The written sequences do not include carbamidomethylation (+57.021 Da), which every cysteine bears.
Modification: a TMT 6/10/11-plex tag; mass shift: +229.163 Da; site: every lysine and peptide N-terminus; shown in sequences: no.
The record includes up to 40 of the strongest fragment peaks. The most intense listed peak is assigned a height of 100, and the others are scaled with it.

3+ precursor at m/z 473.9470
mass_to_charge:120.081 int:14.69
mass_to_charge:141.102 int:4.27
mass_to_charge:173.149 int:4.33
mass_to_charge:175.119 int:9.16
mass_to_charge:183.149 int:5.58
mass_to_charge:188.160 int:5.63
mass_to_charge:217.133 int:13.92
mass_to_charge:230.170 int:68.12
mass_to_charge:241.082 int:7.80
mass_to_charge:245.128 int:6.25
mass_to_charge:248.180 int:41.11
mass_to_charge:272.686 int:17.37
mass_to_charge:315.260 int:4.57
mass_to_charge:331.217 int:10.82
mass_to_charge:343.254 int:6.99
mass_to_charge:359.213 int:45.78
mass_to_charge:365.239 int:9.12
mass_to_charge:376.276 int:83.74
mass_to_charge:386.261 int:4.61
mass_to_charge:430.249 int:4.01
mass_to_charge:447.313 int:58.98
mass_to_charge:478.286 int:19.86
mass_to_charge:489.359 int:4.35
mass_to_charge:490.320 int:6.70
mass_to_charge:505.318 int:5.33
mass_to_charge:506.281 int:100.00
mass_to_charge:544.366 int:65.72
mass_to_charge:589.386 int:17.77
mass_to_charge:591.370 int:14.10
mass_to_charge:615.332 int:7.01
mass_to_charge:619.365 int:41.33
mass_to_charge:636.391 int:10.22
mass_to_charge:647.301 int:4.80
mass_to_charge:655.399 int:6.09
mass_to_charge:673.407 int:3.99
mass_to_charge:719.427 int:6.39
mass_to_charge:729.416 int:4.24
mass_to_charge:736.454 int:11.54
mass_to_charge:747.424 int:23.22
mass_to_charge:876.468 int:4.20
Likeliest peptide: EFIQEPAK
P(correct): 0.99
Mods: only the fixed ones | Molecular formula: C60[13C]8H108N12[15N]2O18 | Theoretical neutral mass: 1418.8175 Da | Mass error: +1.2 ppm | Share of listed intensity explained: 75% | Cleavages seen: 7 of 7 | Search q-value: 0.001 | From protein: Protein arginine N-methyltransferase 5 (PRMT5, O14744) | Measured neutral mass: 1418.819 Da | Residues whose order the peaks leave open: none
Annotated peaks:
immonium F: 120.081
cleaved tag: 230.170
y3(2+): 272.686
a1: 331.217
b1: 359.213
y1: 376.276
y2: 447.313
a2: 478.286
b2: 506.281
y3: 544.366
a3: 591.370
b3: 619.365
y4-H2O: 655.399
y4: 673.407
a4: 719.427
b4-H2O: 729.416
b4: 747.424
b5: 876.468

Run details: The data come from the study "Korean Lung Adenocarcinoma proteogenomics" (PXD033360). The sample comes from Homo sapiens. The digesting enzyme was trypsin. The peptide ions were fragmented by HCD; the mass spectrometer was Q Exactive.